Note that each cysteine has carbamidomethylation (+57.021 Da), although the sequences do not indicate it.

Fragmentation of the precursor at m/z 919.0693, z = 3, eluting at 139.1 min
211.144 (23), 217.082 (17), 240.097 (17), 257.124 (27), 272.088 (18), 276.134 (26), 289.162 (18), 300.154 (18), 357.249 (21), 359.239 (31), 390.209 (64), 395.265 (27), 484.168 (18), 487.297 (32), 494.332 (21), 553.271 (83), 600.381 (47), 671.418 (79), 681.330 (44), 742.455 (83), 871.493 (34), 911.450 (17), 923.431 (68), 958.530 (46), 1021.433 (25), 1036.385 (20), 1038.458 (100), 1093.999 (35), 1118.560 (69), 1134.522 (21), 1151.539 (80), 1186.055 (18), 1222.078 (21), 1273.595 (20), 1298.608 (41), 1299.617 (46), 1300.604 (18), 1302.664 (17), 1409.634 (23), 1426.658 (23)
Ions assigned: 217.082: internal DT; 257.124: internal QQ; 272.088: b3-H2O+; 276.134: internal FQ; 289.162: y2+; 390.209: y3+; 553.271: y4+; 681.330: y5+; 923.431: y7+; 1021.433: y8-NH3+; 1036.385: b10-H2O+; 1038.458: y8+; 1134.522: y9-NH3+; 1151.539: y9+; 1298.608: y10+; 1299.617: y10+ isotope; 1409.634: y11-NH3+; 1426.658: y11+
Matches: {"SSDTENGFDTFQQFLDNQQYTNR": "good"}
Modified residues: none | Theoretical neutral mass: 2754.1794 Da | Mass error: +2.4 ppm | Intensity explained: 51% | Backbone bonds with an ion: 9 of 22 | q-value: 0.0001 | Protein's organism: Sparus aurata | Observed mass: 2754.186 Da

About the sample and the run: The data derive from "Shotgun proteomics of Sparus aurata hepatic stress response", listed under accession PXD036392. The sample analysed here came from Sparus aurata. Sample details: material: liver; trial: overcrowding; time: 54 days. enzyme=trypsin. The measurements were made on Q Exactive.